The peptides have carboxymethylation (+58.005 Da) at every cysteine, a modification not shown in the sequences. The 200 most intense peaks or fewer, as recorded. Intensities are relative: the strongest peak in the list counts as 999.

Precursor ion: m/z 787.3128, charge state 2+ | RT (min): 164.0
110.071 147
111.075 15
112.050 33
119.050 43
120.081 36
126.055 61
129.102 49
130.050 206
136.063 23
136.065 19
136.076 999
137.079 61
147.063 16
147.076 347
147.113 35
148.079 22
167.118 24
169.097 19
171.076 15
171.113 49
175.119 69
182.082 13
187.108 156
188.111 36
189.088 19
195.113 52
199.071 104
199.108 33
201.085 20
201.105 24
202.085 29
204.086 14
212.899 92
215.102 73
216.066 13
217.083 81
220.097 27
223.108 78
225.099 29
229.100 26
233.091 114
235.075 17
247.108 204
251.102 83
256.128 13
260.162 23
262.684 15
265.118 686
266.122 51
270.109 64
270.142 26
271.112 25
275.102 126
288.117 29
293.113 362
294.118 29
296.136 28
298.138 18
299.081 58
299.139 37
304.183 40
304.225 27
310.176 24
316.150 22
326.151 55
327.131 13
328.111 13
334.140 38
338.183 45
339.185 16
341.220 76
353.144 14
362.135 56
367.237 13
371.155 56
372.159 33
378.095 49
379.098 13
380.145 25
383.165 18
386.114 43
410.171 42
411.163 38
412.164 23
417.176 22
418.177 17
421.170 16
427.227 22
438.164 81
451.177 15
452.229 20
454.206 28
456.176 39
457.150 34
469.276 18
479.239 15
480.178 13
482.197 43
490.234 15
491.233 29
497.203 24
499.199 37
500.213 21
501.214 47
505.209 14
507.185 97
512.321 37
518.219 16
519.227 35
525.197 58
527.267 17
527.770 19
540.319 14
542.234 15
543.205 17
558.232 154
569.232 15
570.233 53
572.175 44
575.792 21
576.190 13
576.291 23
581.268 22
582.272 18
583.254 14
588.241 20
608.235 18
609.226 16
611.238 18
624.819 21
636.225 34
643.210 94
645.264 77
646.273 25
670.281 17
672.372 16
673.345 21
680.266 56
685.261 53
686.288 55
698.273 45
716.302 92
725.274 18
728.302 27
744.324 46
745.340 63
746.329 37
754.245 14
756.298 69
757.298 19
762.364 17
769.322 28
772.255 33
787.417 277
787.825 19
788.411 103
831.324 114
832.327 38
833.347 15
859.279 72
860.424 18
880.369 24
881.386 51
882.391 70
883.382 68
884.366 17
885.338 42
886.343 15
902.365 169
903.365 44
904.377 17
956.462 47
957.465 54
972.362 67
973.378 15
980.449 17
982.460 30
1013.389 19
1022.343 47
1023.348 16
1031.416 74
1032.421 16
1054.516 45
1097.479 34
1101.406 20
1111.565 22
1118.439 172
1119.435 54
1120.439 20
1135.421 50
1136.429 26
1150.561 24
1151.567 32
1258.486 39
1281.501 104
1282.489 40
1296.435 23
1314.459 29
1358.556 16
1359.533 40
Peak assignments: y1 +Q = 147.076 | y2 +I = 260.162 | y3 +C = 421.170 | y4 +H = 558.232 | y5 +S = 645.264 | y6 +A = 716.302 | y7 +D = 831.324 | y8 +A = 902.365 | y9 +E = 1031.416 | y10 +S = 1118.439 | y11 +Y = 1281.501 | b2 +EY = 293.113 | b3 +Y = 456.176 | b4 +S = 543.205 | b11 = 1314.459 | y1-17 = 130.050 | y8-17 = 885.338 | y9-18 = 1013.389 | y10-17 = 1101.406 | b2-18 = 275.102 | b3-18 = 438.164 | b4-18 = 525.197 | b6-18 = 725.274 | b10-18 = 1135.421 | b11-18 = 1296.435 | a2 = 265.118 | internal-SE-28 = 189.088 | internal-SE-18 = 199.071 | internal-EA = 201.085 | internal-SE = 217.083 | internal-YS-28 = 223.108 | internal-SH = 225.099 | internal-YS-18 = 233.091 | internal-YS = 251.102 | internal-SEA-18 = 270.109 | internal-SEA = 288.117 | internal-ASH = 296.136 | internal-HC = 299.081 | internal-YY-28 = 299.139 | internal-YY = 327.131 | internal-YSE-18 = 362.135 | internal-YSE = 380.145 | internal-SHC = 386.114 | internal-DASH = 411.163 | internal-HCI = 412.164 | internal-ASHC = 457.150 | internal-SHCI = 499.199 | Imm-H = 110.071 | Imm-Y = 136.076 | Imm-H 13C = 111.075 | Imm-Y 13C = 137.079 | y1 13C = 148.079 | a2 13C = 266.122 | internal-SEA-18 13C = 271.112 | b2 13C = 294.118 | y5 13C = 646.273 | y7 13C = 832.327 | y8-17 13C = 886.343 | y8 13C = 903.365 | y9 13C = 1032.421 | y10 13C = 1119.435 | y10 13C2 = 1120.439 | b10-18 13C = 1136.429
Candidates, best first:
1) EYYSEADASHCIQ	0.99
Modifications: only the fixed ones; Precursor error: +4.6 ppm; Matched intensity: 53%; Bond coverage: 11 of 12

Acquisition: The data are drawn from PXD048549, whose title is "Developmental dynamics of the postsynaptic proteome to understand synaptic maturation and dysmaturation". Organisms in this study: Callithrix jacchus and Mus musculus. The sample: health: normal; time: adult; extract: postsynaptic density fraction. For digestion, trypsin was used. Measured on Q Exactive HF-X (HCD).